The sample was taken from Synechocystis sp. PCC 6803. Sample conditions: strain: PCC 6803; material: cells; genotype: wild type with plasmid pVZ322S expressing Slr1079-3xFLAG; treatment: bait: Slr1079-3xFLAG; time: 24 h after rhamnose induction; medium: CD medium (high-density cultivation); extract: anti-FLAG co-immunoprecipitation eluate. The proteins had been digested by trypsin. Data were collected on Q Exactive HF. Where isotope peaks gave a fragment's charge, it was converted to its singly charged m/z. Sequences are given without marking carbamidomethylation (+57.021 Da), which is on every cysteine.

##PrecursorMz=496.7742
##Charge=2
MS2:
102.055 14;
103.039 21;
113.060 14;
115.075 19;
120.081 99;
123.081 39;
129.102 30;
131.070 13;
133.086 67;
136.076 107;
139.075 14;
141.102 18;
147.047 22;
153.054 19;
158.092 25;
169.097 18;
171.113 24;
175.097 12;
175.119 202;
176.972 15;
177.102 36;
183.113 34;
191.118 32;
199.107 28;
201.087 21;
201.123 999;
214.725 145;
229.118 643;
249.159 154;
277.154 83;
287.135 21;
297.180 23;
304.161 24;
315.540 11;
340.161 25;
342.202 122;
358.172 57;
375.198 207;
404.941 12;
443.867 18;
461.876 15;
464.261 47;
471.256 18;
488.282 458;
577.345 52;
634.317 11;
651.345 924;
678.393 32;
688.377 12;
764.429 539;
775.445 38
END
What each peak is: {"y1+": 175.12, "y2+": 304.16, "y3+": 375.20, "y4+": 488.28, "y5+": 651.35, "y6+": 764.43, "b2+": 229.12, "b3+": 342.20, "y1-NH3+": 158.09, "y2-NH3+": 287.14, "y3-NH3+": 358.17, "y4-NH3+": 471.26, "y5-NH3+": 634.32, "a2+": 201.12, "AE internal": 201.09, "LY-CO internal": 249.16, "LY internal": 277.15, "imm. E": 102.06, "imm. Y": 136.08}
Peptide: DLLYIAER
P(correct): 0.99
Theoretical neutral mass: 991.5338 Da
Matched intensity: 82%
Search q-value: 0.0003
Source protein: Sll1734 protein (sll1734, P73393)
Residues: 58-65
Residues whose order the peaks leave open: D1-L2